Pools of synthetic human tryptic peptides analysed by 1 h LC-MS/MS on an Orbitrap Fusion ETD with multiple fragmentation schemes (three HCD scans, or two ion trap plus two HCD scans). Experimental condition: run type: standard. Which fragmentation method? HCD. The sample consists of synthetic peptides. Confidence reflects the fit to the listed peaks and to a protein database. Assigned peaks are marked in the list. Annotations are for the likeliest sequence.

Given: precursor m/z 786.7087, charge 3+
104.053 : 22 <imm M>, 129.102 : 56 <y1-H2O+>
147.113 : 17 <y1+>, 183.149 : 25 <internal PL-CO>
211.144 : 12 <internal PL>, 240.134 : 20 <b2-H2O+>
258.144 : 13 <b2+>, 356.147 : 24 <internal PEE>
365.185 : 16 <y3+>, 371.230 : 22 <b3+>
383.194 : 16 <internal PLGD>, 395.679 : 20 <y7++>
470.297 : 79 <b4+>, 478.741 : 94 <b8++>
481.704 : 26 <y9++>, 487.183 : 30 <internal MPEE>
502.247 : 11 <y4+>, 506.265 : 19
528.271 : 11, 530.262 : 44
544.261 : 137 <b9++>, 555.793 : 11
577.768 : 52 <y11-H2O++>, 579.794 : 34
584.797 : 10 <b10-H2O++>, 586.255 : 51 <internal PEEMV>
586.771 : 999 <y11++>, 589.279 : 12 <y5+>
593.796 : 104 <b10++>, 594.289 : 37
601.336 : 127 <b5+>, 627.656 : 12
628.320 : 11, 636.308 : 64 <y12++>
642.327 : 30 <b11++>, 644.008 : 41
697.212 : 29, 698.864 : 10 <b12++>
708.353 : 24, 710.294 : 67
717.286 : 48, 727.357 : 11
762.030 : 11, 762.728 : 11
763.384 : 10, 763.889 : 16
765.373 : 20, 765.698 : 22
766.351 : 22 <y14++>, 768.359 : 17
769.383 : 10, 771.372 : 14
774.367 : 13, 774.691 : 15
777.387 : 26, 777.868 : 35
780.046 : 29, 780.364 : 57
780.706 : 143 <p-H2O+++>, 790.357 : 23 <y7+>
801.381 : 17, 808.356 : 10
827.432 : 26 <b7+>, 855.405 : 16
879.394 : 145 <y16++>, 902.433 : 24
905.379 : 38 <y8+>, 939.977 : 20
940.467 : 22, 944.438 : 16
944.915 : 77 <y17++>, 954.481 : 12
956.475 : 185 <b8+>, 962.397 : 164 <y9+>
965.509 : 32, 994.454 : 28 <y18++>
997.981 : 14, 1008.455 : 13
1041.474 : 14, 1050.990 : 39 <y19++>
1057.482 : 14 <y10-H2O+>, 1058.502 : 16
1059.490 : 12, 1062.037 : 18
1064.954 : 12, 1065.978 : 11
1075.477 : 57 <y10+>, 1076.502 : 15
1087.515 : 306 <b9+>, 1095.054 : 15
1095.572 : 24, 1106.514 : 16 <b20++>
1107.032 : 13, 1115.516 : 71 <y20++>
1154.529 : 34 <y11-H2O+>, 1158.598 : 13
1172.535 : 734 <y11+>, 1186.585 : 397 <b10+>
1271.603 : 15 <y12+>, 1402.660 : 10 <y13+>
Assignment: KELVMPEEMVPLGDSNSHSMK (firm)
Mods: none
Error: -1.0 ppm